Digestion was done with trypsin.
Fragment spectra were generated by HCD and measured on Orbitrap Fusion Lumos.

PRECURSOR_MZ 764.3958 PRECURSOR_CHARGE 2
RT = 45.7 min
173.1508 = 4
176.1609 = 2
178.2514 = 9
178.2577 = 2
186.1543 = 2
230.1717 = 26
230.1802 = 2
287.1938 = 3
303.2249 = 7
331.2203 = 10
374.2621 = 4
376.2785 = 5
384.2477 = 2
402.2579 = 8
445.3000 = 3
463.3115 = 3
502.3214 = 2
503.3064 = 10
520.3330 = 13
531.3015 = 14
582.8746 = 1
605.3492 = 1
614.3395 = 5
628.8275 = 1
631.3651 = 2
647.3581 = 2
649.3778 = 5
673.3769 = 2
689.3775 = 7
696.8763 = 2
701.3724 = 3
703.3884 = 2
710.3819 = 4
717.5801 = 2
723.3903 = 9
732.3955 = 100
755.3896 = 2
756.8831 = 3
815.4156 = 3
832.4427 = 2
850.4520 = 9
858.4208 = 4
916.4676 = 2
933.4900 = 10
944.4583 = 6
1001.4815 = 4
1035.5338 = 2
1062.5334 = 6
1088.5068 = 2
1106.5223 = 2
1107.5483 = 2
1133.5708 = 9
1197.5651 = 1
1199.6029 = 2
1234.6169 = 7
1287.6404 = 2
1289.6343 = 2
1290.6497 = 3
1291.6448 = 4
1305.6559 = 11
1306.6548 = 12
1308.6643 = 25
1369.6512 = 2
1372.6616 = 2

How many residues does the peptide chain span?
10 residues long.

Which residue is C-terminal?
It is lysine (K).

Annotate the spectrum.
376.2785  y1 +K[TMT6plex]
463.3115  y2 +S
520.3330  y3 +G
649.3778  y4 +E
850.4520  y6 +SN
1197.5651  y9 +AEM[Oxidation]
331.2203  b1 +[TMT6plex]-T
402.2579  b2 +A
531.3015  b3 +E
445.3000  y2-18
502.3214  y3-18
631.3651  y4-18
832.4427  y6-18
933.4900  y7-64
1062.5334  y8-64
1133.5708  y9-64
384.2477  b2-18
614.3395  b4-64
701.3724  b5-64
815.4156  b6-64
944.4583  b7-64
1001.4815  b8-64
1088.5068  b9-64
303.2249  a1
374.2621  a2
503.3064  a3
732.3955  precursor-64^2+
755.3896  precursor-18^2+
230.1717  tag ion

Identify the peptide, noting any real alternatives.
  [TMT6plex]-TAEM[Oxidation]SNEGSK[TMT6plex]: confident

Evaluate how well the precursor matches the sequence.
The calculated m/z is 764.3899, so the error is +7.7 ppm.

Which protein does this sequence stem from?
nitrite reductase (cytochrome; ammonia-forming) (Dhaf_4234, B8FUH1), residues 48 to 57.